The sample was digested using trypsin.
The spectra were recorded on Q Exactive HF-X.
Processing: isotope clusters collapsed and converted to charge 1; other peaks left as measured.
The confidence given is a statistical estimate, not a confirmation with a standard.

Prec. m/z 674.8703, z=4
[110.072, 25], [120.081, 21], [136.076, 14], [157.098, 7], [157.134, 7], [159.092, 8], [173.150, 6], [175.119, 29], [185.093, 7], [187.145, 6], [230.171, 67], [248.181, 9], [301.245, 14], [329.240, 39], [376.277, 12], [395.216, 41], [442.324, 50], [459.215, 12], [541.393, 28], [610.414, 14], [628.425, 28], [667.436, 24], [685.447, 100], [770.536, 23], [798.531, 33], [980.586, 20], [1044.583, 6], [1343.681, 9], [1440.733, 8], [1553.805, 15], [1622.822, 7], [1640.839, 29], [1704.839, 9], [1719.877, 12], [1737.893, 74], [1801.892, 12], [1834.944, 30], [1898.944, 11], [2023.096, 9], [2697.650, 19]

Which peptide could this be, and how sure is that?
(tmt)-VLVSGLPPSGSWQDLK(tmt)DHM(ox)R, 0.98

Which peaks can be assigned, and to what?
175.119 is y1, 459.215 is y3, 1044.583 is y6, 1704.839 is y12, 1801.892 is y13, 1898.944 is y14, 329.240 is b1, 442.324 is b2, 541.393 is b3, 628.425 is b4, 685.447 is b5, 798.531 is b6, 395.216 is y3-CH4SO, 980.586 is y6-CH4SO, 1553.805 is y11-CH4SO, 1640.839 is y12-CH4SO, 1737.893 is y13-CH4SO, 1834.944 is y14-CH4SO, 610.414 is b4-H2O, 667.436 is b5-H2O, 301.245 is a1, 770.536 is a6, 157.098 is int(PS-CO), 185.093 is int(PS), 110.072 is H immonium, 159.092 is W immonium, 230.171 is whole tag

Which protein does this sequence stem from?
Serine/arginine-rich splicing factor 9 (SRSF9, Q13242), residues 113 to 132.